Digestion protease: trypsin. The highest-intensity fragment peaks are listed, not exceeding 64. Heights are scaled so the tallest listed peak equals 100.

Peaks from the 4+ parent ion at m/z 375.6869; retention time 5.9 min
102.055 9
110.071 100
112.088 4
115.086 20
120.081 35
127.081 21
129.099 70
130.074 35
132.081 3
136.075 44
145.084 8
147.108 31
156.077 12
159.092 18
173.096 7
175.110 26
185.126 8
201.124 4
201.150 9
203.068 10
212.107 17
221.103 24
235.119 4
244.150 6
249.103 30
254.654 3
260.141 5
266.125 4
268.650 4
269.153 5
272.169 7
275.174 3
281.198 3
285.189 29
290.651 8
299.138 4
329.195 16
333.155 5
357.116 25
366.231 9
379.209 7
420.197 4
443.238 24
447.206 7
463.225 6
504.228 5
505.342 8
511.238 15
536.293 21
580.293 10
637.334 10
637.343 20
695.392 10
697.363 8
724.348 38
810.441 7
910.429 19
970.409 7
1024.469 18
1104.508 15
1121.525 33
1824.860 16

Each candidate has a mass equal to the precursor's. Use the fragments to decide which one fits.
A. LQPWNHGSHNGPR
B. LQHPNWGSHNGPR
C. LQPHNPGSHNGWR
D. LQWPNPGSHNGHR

It is B, LQHPNWGSHNGPR. In terms of matched b and y ions, the counts are 7 for A, 11 for B, 3 for C and 1 for D.

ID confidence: 0.99
Labelled peaks: imm. H (110.071), imm. R-NH3 (112.088), imm. W (159.092), y2 (272.169), y5²⁺ (290.651), y3 (329.195), b3 (379.209), y11³⁺ (420.197), y4 (443.238), y8-NH3²⁺ (447.206), y9-NH3²⁺ (504.228), y5 (580.293), y7 (724.348), y8 (910.429), y9 (1024.469), y10-NH3 (1104.508), y10 (1121.525)